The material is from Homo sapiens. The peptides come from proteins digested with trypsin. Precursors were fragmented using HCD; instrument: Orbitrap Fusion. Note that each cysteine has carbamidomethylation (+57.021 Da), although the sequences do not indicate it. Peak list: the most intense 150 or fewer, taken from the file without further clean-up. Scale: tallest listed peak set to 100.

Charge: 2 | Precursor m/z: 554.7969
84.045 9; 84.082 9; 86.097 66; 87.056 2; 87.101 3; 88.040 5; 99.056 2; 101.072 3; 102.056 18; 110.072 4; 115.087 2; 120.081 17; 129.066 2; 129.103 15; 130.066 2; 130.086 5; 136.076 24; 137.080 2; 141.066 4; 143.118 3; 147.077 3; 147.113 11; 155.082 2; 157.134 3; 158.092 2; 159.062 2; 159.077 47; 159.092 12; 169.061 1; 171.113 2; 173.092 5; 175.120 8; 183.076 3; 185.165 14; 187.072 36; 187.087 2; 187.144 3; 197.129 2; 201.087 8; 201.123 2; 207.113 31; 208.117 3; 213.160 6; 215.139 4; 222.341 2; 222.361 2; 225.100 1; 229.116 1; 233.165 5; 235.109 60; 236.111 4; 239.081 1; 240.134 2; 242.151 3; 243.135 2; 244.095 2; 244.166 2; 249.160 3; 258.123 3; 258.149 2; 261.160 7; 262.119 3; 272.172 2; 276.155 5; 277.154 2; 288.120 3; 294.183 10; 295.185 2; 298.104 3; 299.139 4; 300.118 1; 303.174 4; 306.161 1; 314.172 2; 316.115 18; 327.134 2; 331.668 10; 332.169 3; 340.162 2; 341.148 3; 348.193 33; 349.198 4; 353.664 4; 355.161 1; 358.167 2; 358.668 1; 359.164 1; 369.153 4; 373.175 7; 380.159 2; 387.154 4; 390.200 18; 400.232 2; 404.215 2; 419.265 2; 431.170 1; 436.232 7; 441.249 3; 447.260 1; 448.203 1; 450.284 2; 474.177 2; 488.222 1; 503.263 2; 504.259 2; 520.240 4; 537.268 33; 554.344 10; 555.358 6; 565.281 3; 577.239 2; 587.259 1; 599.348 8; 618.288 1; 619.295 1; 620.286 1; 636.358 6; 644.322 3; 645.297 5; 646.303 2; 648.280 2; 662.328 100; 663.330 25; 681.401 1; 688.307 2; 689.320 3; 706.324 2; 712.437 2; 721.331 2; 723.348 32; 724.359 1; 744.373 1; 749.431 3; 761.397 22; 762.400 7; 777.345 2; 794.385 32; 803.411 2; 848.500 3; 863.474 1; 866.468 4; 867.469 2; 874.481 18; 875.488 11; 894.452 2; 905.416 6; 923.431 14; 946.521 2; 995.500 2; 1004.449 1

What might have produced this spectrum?
AYLVPENFR
How sure: firm, 99%

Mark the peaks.
84.045 E-H2O immonium
86.097 L/I immonium
87.056 N immonium
87.101 L/I immonium M+1
102.056 E immonium
120.081 F immonium
136.076 Y immonium
137.080 Y immonium M+1
158.092 y1-NH3
175.120 y1
185.165 internal LV-CO
197.129 internal VP
207.113 a2
208.117 a2 M+1
213.160 internal LV
235.109 b2
236.111 b2 M+1
244.095 internal EN
249.160 internal YL-CO
262.119 internal NF
277.154 internal YL
331.668 y5++
332.169 y5++ M+1
341.148 internal PEN
348.193 b3
349.198 b3 M+1
419.265 a4
436.232 y3
447.260 b4
565.281 y4
644.322 y5-H2O
645.297 y5-NH3
646.303 y5-NH3 M+1
662.328 y5
663.330 y5 M+1
744.373 y6-NH3
761.397 y6
762.400 y6 M+1
874.481 y7
875.488 y7 M+1

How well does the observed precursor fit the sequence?
The deviation from the calculated m/z of 554.7929 is +7.2 ppm.

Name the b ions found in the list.
b2, b3 and b4.